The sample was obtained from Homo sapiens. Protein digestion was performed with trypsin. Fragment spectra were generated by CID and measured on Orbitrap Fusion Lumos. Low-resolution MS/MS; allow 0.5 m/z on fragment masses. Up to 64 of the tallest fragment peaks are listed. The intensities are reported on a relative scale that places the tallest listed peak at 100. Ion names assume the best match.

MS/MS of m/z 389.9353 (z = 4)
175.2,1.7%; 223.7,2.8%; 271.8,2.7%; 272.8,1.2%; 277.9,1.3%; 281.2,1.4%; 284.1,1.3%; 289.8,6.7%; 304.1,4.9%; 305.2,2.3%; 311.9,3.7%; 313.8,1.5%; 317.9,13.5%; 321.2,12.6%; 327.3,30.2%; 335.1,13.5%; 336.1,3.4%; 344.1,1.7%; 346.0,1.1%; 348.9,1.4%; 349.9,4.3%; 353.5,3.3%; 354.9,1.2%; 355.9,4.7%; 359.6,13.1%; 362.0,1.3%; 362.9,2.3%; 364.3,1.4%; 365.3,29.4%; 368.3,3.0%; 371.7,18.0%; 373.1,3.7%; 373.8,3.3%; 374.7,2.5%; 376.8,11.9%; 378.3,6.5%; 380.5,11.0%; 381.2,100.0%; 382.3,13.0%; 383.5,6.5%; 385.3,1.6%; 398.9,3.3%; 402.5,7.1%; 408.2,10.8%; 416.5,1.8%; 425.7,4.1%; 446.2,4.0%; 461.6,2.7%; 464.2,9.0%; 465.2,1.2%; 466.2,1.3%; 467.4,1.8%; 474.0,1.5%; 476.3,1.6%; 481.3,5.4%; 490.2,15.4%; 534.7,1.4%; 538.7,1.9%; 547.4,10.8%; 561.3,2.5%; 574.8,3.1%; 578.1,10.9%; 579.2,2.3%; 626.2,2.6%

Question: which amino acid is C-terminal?
R = arginine.

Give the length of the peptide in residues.
10 residues long.

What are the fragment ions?
y2 +C(+57.02)R = 335.1, y3 +E = 464.2, y4 +N = 578.1, b3 +(+304.21)-SPH = 626.2, b5^2+ +HS = 425.7, b6^2+ +E = 490.2, b6^3+ = 327.3, b7^2+ +N = 547.4, b7^3+ = 365.3, b8^3+ +E = 408.2, y3 13C = 465.2, y4 13C = 579.2

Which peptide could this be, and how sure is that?
(+304.21)-SPHHSENEC(+57.02)R [0.99]

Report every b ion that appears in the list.
b3, b5, b6, b7 and b8.